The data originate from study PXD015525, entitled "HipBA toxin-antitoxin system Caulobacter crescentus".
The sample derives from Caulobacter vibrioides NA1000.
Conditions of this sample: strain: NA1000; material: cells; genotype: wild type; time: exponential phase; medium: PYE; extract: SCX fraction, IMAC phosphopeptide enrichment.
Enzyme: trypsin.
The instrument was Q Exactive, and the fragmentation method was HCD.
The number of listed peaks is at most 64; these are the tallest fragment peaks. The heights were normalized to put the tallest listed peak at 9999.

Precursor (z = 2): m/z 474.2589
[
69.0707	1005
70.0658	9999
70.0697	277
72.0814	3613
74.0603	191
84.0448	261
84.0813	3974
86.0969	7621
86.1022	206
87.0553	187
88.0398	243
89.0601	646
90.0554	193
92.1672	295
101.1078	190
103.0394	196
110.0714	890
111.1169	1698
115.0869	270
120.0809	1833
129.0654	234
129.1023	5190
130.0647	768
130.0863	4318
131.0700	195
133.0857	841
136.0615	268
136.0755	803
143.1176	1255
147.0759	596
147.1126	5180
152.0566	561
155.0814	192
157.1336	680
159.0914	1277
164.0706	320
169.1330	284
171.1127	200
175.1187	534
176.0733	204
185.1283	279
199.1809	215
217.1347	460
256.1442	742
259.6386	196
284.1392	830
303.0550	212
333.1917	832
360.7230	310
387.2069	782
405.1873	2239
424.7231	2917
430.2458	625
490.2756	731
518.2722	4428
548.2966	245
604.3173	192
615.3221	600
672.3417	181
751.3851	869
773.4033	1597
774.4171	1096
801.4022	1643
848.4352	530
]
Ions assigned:
147.11,y1
333.19,y2
430.25,y3
405.19,b3
518.27,b4
259.64,b4++
615.32,b5
801.40,b6
129.10,y1-H2O
130.09,y1-NH3
164.07,a1
490.28,a4
773.40,a6
256.14,internal-PW-CO
284.14,internal-PW
70.07,imm. P
84.08,imm. K-NH3
86.10,imm. L/I
101.11,imm. K
136.08,imm. Y
159.09,imm. W
Possible identities:
- (+27.99)-YGRLPWK (70%)
Observed mass: 946.503 Da